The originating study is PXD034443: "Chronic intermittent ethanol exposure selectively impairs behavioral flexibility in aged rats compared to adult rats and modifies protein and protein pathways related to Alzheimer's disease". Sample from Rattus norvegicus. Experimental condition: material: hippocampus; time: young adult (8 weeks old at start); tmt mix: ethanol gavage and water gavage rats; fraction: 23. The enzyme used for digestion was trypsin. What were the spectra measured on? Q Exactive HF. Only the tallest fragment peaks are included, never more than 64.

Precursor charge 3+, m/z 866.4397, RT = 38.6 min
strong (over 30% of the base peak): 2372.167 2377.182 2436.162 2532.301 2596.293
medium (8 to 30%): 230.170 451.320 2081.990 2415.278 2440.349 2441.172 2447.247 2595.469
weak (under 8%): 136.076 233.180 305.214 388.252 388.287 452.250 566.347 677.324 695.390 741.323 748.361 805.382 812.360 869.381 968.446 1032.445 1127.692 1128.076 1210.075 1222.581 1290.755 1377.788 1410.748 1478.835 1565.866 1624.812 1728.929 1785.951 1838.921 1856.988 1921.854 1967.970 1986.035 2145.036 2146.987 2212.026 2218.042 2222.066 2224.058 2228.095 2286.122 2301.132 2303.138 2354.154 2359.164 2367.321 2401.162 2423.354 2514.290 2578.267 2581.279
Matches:
1) [TMTpro]-M[Oxidation]C[Carbamidomethyl]EAGYSTSYK[TMTpro]EDK[TMTpro] (fairly confident)
Molecular formula: C93[13C]21H180N20[15N]6O37S2
Intensity explained: 18%
Protein: Cathepsin B (Ctsb, P00787)
Protein positions: 210-223
Protein's organism: Rattus norvegicus
Order taken from the database: none
Explained peaks:
mz,ion
136.08,immonium Y
305.21,intact tag
451.32,y1
452.25,b1
566.35,y2
677.32,b3-64
695.39,y3
741.32,b3
748.36,b4-64
805.38,b5-64
812.36,b4
869.38,b5
968.45,b6-64
1032.45,b6
1127.69,y4
1290.76,y5
1377.79,y6
1478.84,y7
1565.87,y8
1728.93,y9
1785.95,y10
1838.92,b11-64
1856.99,y11
1967.97,b12-64
1986.04,y12
2146.99,b13